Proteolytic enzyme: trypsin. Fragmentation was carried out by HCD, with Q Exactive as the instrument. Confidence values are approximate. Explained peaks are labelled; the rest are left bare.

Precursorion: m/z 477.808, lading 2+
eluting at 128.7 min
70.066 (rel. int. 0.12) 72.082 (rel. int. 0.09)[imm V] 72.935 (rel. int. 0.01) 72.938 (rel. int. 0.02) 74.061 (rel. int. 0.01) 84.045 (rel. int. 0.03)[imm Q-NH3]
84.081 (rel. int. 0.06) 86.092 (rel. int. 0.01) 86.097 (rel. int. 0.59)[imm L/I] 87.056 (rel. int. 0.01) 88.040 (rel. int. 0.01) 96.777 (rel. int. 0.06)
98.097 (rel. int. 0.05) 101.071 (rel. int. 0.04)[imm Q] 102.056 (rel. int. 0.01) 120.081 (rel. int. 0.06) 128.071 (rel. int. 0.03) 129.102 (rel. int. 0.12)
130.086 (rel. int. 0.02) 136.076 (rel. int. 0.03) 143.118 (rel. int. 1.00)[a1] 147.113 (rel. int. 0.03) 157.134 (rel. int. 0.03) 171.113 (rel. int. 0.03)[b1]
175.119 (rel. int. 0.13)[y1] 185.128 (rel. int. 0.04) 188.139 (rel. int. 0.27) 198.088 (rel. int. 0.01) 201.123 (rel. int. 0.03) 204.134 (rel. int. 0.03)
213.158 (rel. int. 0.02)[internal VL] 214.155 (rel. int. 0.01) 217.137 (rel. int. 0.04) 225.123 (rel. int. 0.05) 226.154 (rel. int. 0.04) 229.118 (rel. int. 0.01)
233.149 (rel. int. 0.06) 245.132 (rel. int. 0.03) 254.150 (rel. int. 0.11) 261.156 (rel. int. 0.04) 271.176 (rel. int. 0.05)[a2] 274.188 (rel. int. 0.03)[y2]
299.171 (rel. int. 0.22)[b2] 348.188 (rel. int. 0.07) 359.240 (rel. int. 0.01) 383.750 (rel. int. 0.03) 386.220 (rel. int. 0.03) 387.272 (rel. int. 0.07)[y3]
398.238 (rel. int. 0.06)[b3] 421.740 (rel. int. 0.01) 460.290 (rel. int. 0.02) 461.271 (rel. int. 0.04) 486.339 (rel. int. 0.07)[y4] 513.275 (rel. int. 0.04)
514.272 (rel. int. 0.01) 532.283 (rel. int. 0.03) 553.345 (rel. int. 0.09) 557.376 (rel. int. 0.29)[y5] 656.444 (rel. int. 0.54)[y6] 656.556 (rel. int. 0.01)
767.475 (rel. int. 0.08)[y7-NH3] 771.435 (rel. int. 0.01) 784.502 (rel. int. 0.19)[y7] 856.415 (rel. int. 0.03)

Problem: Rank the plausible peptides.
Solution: (cam)-LQVAVLVR
P(correct): 90%

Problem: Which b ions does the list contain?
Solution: b1, b2 and b3.

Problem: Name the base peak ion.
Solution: m/z: 143.118 | Ion: a1 | Description: the first residue (L), charge 1+, minus CO

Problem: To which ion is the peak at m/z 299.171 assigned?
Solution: The ion b2 accounts for m/z 299.171: the first 2 residues (LQ), charge 1+.